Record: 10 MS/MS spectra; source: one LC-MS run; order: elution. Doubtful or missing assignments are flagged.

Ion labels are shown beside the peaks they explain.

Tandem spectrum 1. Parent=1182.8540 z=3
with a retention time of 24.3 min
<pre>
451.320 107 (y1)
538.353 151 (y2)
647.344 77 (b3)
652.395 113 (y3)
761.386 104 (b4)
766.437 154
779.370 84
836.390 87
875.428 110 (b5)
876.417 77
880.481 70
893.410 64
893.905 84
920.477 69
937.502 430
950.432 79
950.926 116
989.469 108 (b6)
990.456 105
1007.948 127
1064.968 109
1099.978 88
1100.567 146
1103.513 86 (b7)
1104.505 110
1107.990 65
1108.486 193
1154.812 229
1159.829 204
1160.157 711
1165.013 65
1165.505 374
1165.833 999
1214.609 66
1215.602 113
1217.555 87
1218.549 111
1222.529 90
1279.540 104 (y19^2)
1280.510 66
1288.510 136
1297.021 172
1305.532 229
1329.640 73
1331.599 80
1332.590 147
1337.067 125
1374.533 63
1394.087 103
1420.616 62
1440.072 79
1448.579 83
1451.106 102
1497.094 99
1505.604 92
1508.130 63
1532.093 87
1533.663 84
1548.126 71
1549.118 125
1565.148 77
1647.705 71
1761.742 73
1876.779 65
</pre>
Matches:
1. (+304.21)-NNNNNNNIDNT(+79.97)ELNGMIEEDT(+79.97)GNSK(+304.21), 85%
2. something else, 15%
Taxon: Plasmodium falciparum
Neutral mass: 3545.540 Da

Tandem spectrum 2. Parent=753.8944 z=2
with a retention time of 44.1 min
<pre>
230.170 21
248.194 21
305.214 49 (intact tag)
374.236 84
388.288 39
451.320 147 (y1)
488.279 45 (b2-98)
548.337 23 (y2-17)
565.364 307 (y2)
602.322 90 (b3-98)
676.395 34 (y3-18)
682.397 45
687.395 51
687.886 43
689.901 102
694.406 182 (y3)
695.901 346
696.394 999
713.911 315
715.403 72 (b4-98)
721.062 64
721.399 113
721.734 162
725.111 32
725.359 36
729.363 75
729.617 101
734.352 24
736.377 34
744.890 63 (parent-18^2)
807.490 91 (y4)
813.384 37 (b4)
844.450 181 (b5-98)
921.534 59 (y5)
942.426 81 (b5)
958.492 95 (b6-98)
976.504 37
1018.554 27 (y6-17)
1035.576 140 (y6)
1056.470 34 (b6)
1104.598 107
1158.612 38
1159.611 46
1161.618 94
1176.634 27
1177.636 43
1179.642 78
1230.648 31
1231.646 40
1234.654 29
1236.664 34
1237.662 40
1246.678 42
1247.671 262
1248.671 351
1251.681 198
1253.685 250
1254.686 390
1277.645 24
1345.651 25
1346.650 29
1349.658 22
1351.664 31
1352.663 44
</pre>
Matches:
1. (+304.21)-S(+79.97)NNLENK(+304.21), 99%
Taxon: Plasmodium falciparum
Neutral mass: 1505.774 Da

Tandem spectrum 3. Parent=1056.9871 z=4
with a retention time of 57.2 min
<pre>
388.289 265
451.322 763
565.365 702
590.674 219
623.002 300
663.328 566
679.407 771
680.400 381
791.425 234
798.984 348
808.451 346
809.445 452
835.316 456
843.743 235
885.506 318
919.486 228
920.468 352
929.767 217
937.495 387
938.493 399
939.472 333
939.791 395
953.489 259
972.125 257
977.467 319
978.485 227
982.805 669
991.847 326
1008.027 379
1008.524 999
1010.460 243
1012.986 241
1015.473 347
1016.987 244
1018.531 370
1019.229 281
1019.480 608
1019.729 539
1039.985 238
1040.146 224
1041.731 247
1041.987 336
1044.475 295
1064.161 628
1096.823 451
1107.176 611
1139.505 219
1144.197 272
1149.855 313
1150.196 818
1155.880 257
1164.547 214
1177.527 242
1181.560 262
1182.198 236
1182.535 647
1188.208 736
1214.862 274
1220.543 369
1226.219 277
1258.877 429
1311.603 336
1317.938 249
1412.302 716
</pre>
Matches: unassigned
Neutral mass: 4223.919 Da

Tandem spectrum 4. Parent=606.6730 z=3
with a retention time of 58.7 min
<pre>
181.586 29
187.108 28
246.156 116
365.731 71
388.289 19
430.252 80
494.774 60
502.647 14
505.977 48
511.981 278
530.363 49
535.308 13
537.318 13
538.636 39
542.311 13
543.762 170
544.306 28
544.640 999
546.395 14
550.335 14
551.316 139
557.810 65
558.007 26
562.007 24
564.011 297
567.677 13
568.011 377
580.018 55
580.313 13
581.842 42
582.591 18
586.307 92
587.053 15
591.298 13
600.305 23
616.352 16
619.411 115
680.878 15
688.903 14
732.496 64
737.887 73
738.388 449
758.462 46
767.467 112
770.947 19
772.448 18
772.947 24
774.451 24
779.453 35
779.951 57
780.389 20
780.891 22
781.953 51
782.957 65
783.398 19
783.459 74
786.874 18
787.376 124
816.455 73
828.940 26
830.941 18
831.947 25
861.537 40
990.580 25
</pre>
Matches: not identified
Neutral mass: 1816.997 Da

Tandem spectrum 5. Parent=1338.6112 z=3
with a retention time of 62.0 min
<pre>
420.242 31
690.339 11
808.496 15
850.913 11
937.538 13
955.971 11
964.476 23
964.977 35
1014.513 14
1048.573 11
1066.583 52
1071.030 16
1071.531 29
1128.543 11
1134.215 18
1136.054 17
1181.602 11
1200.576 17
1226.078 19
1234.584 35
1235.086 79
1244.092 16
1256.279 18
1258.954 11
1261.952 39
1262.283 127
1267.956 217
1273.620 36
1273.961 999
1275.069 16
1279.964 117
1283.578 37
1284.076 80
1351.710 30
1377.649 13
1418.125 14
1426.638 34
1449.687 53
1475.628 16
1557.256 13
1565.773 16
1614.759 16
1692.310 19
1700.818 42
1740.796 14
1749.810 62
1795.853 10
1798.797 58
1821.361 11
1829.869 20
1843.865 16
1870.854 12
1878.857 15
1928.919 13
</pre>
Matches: none found
Neutral mass: 4012.812 Da

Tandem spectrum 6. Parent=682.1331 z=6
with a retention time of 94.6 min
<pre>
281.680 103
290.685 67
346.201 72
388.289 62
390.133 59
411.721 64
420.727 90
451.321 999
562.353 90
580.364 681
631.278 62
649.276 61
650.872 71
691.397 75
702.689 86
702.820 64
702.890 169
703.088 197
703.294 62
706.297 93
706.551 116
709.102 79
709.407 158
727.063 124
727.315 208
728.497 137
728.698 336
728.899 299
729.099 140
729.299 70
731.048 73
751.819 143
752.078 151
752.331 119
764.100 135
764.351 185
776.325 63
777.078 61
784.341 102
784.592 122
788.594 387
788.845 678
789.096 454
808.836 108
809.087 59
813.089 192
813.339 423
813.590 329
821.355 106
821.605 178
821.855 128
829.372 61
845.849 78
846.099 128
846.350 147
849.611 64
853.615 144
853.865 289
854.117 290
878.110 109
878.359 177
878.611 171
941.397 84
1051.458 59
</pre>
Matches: unassigned
Neutral mass: 4086.755 Da

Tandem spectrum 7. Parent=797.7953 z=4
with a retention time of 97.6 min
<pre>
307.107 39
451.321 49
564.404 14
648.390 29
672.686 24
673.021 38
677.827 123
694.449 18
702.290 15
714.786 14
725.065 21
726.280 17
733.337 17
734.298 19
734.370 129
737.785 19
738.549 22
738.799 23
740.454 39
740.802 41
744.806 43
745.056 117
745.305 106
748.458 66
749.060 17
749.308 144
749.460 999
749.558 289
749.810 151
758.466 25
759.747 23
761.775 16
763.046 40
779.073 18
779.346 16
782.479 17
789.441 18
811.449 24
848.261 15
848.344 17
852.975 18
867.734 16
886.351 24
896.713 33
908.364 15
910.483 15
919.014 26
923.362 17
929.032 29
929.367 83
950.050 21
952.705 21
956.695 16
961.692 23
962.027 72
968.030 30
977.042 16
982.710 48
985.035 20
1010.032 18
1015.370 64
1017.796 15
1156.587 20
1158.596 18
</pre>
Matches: no peptide assigned
Neutral mass: 3187.152 Da

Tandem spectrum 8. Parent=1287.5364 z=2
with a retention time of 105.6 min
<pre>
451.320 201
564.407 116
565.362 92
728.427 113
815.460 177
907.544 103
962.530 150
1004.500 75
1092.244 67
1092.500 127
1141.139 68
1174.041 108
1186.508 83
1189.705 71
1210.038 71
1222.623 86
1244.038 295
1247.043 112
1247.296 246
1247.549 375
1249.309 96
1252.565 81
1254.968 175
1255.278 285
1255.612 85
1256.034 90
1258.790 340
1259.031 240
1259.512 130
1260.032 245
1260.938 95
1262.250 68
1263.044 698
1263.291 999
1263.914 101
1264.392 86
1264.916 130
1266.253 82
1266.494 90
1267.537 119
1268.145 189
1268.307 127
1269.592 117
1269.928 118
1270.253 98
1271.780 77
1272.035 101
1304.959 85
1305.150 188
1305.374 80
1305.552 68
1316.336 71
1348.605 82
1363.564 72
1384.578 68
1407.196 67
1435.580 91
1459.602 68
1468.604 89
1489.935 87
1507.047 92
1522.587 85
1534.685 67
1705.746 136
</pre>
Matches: no peptide assigned
Neutral mass: 2573.058 Da

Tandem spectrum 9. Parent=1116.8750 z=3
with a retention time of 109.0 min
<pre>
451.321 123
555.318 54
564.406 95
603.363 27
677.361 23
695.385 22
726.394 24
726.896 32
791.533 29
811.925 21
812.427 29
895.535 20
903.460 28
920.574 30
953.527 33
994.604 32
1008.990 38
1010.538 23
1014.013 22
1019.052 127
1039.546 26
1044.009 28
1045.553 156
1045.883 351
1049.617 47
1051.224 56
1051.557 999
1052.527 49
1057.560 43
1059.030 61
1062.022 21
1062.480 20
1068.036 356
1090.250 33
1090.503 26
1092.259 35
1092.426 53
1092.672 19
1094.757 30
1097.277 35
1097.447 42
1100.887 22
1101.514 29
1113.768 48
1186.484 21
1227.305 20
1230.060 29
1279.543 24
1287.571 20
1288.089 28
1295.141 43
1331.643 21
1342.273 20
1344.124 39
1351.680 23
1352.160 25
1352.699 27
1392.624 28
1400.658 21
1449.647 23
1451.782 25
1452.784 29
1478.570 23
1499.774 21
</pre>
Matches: unknown
Neutral mass: 3347.603 Da

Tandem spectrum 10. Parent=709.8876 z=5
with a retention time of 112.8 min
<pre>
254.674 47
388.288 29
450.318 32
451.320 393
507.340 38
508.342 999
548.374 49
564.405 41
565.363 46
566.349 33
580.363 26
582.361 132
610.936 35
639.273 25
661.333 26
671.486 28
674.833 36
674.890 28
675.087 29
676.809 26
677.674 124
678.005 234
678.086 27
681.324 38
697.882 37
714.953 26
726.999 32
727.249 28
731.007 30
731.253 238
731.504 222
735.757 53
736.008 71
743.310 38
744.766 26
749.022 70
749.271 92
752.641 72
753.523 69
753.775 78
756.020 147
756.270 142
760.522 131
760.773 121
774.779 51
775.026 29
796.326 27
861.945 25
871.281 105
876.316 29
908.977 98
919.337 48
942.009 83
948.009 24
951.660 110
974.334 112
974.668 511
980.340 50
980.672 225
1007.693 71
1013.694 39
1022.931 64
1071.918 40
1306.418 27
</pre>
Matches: none found
Neutral mass: 3544.402 Da

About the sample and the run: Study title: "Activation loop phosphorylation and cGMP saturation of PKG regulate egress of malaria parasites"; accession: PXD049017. In terms of species, the sample is from Plasmodium falciparum 3D7. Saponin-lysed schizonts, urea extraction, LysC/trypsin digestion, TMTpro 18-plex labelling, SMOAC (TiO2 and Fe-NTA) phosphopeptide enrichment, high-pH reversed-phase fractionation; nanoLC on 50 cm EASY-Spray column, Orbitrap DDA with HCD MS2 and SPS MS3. Conditions of this sample: strain: 3D7; material: schizonts; treatment: compound 2 for 2 h then washout for 15 min; extract: phosphopeptides (SMOAC TiO2 and Fe-NTA), high pH reversed-phase fraction; tmt mix: PKG-GFP control, pkg T695A and pkg T695E lines (rapamycin treated), 3 biological x 2 technical replicates; fraction: 4. Enzyme: trypsin. The fragmentation method was CID, and the measurements were made on Orbitrap Eclipse.